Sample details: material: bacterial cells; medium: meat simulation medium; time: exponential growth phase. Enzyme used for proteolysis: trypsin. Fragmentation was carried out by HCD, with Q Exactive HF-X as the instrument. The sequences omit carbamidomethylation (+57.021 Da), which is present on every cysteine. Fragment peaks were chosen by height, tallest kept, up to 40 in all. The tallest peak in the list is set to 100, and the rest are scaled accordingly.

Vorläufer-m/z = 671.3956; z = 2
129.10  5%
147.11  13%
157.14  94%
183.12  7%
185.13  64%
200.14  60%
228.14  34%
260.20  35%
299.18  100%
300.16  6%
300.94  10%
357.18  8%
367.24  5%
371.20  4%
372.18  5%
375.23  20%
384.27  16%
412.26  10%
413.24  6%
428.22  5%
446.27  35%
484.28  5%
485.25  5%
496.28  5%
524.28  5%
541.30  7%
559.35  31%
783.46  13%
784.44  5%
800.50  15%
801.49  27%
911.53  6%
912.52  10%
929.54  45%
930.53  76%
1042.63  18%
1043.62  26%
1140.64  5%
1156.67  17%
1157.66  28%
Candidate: ALNIEQIIADLK selected as M+1
Assignment confidence: 40%
Not ruled out: ALN[+0.9840]IEQIIADLK 30%; ALNIEQ[+0.9840]IIADLK 20%
Protein match: Large ribosomal subunit protein bL12 (rplL, A0AAW9K7U4); Protein's organism: Carnobacterium maltaromaticum; Observed mass: 1340.777 Da (M+1 peak)
Fragment matches for the leading candidate: y1 (147.11) | y2 (260.20) | y3 (375.23) | y4 (446.27) | y5 (559.35) | y7 (800.50) | y8 (929.54) | y9 (1042.63) | y10 (1156.67) | b2 (185.13) | b3 (299.18) | b4 (412.26) | b5 (541.30) | y1-H2O (129.10) | y8-H2O (911.53) | y8-NH3 (912.52) | b5-NH3 (524.28) | a2 (157.14) | a4 (384.27) | internal LN-CO (200.14) | internal LN (228.14) | internal IAD (300.16) | internal NIE (357.18) | internal IEQ (371.20) | internal IIAD (413.24) | internal IEQI (484.28)